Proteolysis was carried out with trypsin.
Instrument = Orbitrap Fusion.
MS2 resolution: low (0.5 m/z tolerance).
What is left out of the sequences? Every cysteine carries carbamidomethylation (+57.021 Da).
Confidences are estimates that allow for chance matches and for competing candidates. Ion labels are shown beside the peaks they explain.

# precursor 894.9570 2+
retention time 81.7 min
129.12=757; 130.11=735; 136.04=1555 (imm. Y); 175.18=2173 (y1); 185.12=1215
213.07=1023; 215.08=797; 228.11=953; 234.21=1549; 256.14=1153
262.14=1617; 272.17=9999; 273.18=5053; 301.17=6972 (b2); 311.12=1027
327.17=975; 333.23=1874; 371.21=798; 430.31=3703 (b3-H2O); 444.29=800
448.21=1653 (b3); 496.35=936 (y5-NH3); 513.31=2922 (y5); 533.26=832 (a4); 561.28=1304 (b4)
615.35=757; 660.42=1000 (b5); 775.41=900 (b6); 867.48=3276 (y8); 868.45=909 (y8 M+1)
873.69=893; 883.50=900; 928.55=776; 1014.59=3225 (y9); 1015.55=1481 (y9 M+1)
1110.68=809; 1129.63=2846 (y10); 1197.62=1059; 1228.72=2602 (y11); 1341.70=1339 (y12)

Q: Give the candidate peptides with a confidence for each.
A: HYFLVDFPQEPGALR [very strong, 99%]